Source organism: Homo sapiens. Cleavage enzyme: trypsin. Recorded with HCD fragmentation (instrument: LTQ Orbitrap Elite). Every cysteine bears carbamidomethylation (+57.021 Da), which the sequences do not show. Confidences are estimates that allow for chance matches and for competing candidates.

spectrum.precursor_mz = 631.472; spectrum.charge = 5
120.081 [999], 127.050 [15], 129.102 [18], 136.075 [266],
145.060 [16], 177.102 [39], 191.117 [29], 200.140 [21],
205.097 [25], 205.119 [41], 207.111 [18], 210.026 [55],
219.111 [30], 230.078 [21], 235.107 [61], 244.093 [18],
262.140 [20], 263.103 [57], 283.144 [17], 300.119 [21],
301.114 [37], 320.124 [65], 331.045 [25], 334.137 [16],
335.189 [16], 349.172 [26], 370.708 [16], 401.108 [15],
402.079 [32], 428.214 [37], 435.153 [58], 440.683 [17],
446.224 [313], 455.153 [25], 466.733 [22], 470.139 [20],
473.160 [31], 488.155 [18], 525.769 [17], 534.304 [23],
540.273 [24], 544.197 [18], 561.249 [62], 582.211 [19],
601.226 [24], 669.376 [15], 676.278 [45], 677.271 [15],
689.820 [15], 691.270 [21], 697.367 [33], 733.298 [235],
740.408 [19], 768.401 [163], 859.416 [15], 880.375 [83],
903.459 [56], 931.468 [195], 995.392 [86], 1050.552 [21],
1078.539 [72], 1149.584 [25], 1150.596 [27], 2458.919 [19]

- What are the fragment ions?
  y2 = 262.140; y3 = 349.172; y4 = 446.224; y5 = 561.249; y6 = 676.278; y7 = 733.298; y8 = 880.375; y8(2+) = 440.683; y9 = 995.392; b4 = 534.304; b5 = 697.367; b6 = 768.401; b7 = 931.468; b8 = 1078.539; b9 = 1149.584; b12(2+) = 689.820; y1-H2O = 129.102; y4-H2O = 428.214; a5 = 669.376; a6 = 740.408; int GF-CO = 177.102; int FA-CO = 191.117; int GF = 205.097; int YA-CO = 207.111; int FA = 219.111; int GGD = 230.078; int YA = 235.107; int GDA = 244.093; int FD = 263.103; int DPS = 300.119; int AGGD = 301.114; int FDG = 320.124; int DAF = 334.137; int DGFD = 435.153; immonium F = 120.081; immonium Y = 136.075; b9+i = 1150.596

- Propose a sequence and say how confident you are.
  YRLTYAYFAGGDAGDAFDGFDFGDDPSDK
Match probability: 99%

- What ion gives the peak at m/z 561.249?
  You are looking at y5 at m/z 561.249, which corresponds to the last 5 residues (DPSDK), charge 1+.

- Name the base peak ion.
  m/z 120.081 is due to immonium F, that is, the immonium ion of phenylalanine.

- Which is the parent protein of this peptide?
  Fibrinogen gamma chain (FGG, P02679), residues 300 to 328.